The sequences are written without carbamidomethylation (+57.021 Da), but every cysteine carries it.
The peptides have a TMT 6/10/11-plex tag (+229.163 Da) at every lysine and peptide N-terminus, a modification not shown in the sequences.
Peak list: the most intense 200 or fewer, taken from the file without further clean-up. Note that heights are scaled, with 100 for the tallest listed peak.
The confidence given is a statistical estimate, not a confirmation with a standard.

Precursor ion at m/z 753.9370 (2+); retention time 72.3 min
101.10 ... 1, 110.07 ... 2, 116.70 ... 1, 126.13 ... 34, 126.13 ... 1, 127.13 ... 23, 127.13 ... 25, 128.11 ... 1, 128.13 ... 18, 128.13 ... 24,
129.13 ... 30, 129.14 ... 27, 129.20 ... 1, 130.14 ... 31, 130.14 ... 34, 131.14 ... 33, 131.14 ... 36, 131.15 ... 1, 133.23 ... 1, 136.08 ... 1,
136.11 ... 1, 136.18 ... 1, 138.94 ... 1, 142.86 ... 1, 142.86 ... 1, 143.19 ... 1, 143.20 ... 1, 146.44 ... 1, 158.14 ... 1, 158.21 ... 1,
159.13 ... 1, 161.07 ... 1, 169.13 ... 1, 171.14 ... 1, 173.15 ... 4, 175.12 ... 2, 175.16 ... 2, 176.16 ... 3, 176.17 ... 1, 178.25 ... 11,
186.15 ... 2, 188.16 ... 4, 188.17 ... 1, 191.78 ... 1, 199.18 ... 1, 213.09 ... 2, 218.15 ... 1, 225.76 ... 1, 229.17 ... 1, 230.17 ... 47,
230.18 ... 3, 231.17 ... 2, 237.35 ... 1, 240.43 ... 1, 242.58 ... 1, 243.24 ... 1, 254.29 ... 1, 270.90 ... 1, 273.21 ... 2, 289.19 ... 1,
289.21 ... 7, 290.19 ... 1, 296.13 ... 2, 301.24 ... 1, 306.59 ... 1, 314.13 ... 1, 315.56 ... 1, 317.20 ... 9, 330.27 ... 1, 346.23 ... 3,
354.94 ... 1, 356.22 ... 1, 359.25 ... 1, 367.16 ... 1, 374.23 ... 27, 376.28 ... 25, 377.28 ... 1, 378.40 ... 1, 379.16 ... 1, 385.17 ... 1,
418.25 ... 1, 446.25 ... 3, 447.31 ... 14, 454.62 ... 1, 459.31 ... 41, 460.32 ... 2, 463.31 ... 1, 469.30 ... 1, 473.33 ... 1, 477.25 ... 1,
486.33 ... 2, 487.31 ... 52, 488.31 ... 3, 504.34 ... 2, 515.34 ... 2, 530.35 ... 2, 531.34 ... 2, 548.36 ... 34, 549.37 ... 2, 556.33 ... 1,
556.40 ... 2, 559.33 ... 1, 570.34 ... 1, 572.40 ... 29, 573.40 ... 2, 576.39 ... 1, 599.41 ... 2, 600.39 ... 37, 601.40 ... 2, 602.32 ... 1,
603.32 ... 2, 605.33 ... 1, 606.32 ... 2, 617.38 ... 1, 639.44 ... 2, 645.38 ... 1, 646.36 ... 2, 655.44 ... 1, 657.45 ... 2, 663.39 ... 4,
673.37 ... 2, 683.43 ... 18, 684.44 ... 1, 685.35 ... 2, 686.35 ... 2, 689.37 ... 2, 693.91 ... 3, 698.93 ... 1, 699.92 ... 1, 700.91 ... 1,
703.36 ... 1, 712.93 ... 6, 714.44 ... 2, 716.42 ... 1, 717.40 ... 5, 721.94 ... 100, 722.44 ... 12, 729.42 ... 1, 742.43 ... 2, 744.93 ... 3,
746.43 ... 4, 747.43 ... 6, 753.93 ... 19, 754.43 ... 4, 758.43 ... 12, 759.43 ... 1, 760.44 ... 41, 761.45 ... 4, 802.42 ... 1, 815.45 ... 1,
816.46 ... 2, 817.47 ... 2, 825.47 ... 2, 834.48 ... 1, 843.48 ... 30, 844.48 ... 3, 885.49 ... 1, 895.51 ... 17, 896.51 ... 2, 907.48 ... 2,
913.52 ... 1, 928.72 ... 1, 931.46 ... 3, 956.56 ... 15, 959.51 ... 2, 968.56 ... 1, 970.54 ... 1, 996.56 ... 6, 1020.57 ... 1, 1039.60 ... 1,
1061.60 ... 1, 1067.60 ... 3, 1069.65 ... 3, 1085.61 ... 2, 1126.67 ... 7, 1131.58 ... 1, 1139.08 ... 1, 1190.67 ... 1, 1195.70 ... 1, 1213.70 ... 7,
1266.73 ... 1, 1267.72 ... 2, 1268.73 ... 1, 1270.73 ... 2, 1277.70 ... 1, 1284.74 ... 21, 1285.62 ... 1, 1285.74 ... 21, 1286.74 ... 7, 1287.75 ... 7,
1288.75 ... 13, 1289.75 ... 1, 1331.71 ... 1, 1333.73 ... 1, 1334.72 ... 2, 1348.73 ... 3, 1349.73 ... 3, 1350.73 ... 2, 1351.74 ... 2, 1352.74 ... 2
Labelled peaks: precursor-CH4SO++ at 721.94; b3 at 487.31; intact tag at 230.17; a3 at 459.31; y5 at 760.44; b4 at 600.39; reporter at 131.14; y3 at 548.36; reporter at 126.13; reporter at 130.14; reporter at 131.14; reporter at 130.14; reporter at 129.13; y6-CH4SO at 843.48; a4 at 572.40; reporter at 129.14; b2 at 374.23; reporter at 127.13; y1 at 376.28; reporter at 128.13; reporter at 127.13; precursor++ at 753.93; b5-CH4SO at 683.43; reporter at 128.13; b7-CH4SO at 895.51; y7-CH4SO at 956.56; y2 at 447.31; precursor-CH4SO++ isotope at 722.44; b1 at 317.20; y9-CH4SO at 1126.67; a1 at 289.21; b5 at 747.43; b8-CH4SO at 996.56; y4 at 663.39; y5 isotope at 761.45; precursor++ isotope at 754.43; y6-CH4SO isotope at 844.48; a2 at 346.23; b3 isotope at 488.31; y8-CH4SO at 1069.65; precursor-H2O++ at 744.93; b9-CH4SO at 1067.60; b7 at 959.51; y5-H2O at 742.43; y4-NH3 at 646.36; a4 isotope at 573.40; b7-CH4SO isotope at 896.51; y3 isotope at 549.37; internal PD at 213.09; b4 isotope at 601.40; y3-NH3 at 531.34; internal PDT-H2O at 296.13; y6 at 907.48; y3-H2O at 530.35; intact tag isotope at 231.17; a3 isotope at 460.32; b5-CH4SO isotope at 684.44; y4-H2O at 645.38; internal PDTA at 385.17; b2-H2O at 356.22; y9 at 1190.67; reporter at 126.13; b5-H2O at 729.42; b3-H2O at 469.30; y7 at 1020.57; internal PDT at 314.13; y1 isotope at 377.28; y1-NH3 at 359.25; reporter at 131.15
Assignment: SGIIM[Oxidation]PDTAK (firm)
Chemical formula: C60[13C]8H117N13[15N]2O20S; Calculated mass: 1505.8529 Da; Precursor mass error: +4.3 ppm; Share of listed intensity explained: 78%; Bond coverage: 9 of 9; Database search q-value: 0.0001; Organism: Desulfitobacterium hafniense; Neutral mass: 1505.859 Da; Order not fixed by the main ion series: none

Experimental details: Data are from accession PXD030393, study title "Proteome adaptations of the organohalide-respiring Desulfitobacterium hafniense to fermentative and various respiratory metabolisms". Taxonomy: Desulfitobacterium hafniense DCB-2. Experimental condition: strain: DCB-2; material: cells; extract: OFF-Gel peptide fraction; fraction: 01. Cleavage enzyme: trypsin. Fragmentation: HCD; instrument: Orbitrap Fusion Lumos.